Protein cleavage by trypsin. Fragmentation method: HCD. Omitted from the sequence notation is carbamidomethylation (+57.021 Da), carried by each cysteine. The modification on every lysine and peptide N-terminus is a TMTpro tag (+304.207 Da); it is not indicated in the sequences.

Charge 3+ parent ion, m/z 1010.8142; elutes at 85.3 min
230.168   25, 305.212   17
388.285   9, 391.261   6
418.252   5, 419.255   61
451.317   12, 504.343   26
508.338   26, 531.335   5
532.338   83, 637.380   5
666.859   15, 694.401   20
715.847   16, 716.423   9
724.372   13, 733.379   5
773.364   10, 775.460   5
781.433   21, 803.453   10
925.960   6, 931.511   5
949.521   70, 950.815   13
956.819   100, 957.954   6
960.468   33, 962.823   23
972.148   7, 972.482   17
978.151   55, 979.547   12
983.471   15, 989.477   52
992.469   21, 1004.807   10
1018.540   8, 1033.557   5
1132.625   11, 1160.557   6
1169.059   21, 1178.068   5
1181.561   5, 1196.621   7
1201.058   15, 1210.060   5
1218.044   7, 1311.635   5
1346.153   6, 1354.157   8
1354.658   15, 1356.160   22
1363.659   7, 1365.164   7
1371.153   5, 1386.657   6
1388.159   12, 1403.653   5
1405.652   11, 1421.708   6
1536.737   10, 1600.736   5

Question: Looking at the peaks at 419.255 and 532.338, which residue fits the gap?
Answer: A gap of 113.083 fits leucine or isoleucine (L/I), residue mass 113.084.

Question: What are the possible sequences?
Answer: NLPSSM[Oxidation]FVSSDDASRS[Phospho]PASGEGK (0.98)

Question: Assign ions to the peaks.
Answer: 451.32 [y1] | 508.34 [y2] | 637.38 [y3] | 694.40 [y4] | 781.43 [y5] | 949.52 [y7] | 715.85 [y11++] | 773.36 [y12++] | 419.26 [b1] | 532.34 [b2] | 716.42 [b4] | 803.45 [b5] | 1196.62 [b8] | 1600.74 [b12] | 957.95 [b15++] | 931.51 [y7-H2O] | 1018.54 [y8-H3PO4] | 666.86 [y11-H3PO4++] | 724.37 [y12-H3PO4++] | 1201.06 [y21-H3PO4++] | 1033.56 [b7-CH4SO] | 1132.63 [b8-CH4SO] | 1421.71 [b11-CH4SO] | 1536.74 [b12-CH4SO] | 992.47 [b16-H3PO4++] | 391.26 [a1] | 504.34 [a2] | 775.46 [a5] | 978.15 [precursor-H3PO4+++] | 989.48 [precursor-CH4SO+++] | 1004.81 [precursor-H2O+++] | 305.21 [whole tag]

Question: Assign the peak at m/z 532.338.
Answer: You are looking at b2 at m/z 532.338, which corresponds to the first 2 residues (NL), charge 1+.

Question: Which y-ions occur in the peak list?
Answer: y1, y2, y3, y4, y5, y7, y11 and y12.

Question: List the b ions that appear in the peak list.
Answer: b1, b2, b4, b5, b8, b12 and b15.

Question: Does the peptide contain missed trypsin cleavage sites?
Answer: 1 altogether: after R15.